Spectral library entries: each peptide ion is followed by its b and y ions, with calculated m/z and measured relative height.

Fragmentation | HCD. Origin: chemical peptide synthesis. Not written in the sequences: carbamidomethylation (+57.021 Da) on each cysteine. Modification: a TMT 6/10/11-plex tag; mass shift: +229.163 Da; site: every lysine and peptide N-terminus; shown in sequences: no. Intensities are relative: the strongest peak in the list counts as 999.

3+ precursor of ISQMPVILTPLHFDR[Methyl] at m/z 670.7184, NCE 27
189.1346 60 y1
294.6481 50 y4^2
399.7165 340 y6^2
450.2403 230 y7^2
451.2299 60 y3
506.7823 100 y8^2
558.3448 190 b3
563.3244 90 y9^2
588.2889 70 y4
661.3850 120 y11^2
689.3854 470 b4
701.3729 50 y5
798.4257 999 y6
885.5065 579 b6
899.4734 370 y7
911.5104 50 b14^2
998.5906 300 b7
1012.5574 340 y8
1111.6747 90 b8
1125.6415 140 y9
1212.7223 90 b9
1321.7627 40 y11

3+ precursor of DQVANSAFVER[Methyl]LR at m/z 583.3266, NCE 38
175.1190 729 y1
229.6635 450 y3^2
288.2030 160 y2
294.1848 30 y4^2
343.7190 50 y5^2
345.1971 380 b1
417.2532 110 y6^2
452.7718 60 y7^2
458.3198 70 y3
473.2557 929 b2
496.2878 90 y8^2
553.3093 80 y9^2
572.3242 999 b3
587.3624 90 y4
588.8278 110 y10^2
638.3621 80 y11^2
643.3613 619 b4
686.4308 80 y5
702.3913 260 y12^2
730.8884 100 b11^2
757.4042 290 b5
787.4304 110 b12^2
833.4992 90 y6
844.4362 130 b6
904.5363 30 y7
915.4733 150 b7
991.5684 30 y8
1062.5417 60 b8
1105.6113 30 y9
1161.6101 50 b9
1176.6484 20 y10
1290.6527 20 b10

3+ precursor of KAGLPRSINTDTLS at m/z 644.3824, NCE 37
106.0499 73 y1
219.1339 145 y2
294.2177 55 b1^2
329.7362 36 b2^2
358.2470 73 b3^2
414.7890 109 b4^2
541.3660 36 b6^2
584.8820 18 b7^2
587.4281 36 b1
641.4240 18 b8^2
698.4454 73 b9^2
748.9693 36 b10^2
806.4828 999 b11^2
828.5707 36 b4
857.0066 200 b12^2

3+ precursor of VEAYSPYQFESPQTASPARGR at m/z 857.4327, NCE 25
175.1190 90 y1
232.1404 30 y2
278.6693 50 y5^2
329.2386 170 b1
458.2812 180 b2
520.7834 220 y10^2
529.3184 80 b3
564.2994 999 y11^2
692.3817 160 b4
702.3549 60 y13^2
766.3842 60 y14^2
779.4137 340 b5
896.4423 70 y16^2
939.9583 100 y17^2
1021.4899 150 y18^2
1039.5298 110 b7
1040.5596 120 y10
1057.0085 330 y19^2
1121.5298 420 y20^2
1127.5916 50 y11
1170.0789 110 b19^2
1198.5896 120 b20^2
1314.6567 50 b9
1443.6993 300 b10
1530.7314 110 b11

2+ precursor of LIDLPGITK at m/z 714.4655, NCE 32
343.2543 410 b1
372.7445 30 y5^2
376.2757 90 y1
456.3383 180 b2
477.3234 150 y2
571.3653 999 b3
590.4075 40 y3
647.4290 130 y4
684.4493 539 b4
744.4817 899 y5
781.5021 30 b5
838.5236 40 b6
857.5658 519 y6
951.6076 50 b7
972.5927 180 y7
1052.6553 40 b8
1085.6768 200 y8

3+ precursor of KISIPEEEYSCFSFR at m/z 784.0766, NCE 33
175.1190 190 y1
294.2177 90 b1^2
350.7597 130 b2^2
394.2757 999 b3^2
409.2194 50 y3
450.8178 629 b4^2
499.3441 50 b5^2
556.2878 50 y4
563.8654 180 b6^2
587.4281 70 b1
628.3867 220 b7^2
692.9080 250 b8^2
700.5121 50 b2
716.3185 30 y5
725.8008 140 y11^2
774.4397 90 b9^2
787.5442 190 b3
803.3505 170 y6
817.9557 50 b10^2
900.6282 180 b4
966.4138 140 y7
971.5052 30 b12^2
1088.5554 20 b14^2
1095.4564 110 y8
1224.4990 110 y9
1353.5416 60 y10
1450.5944 300 y11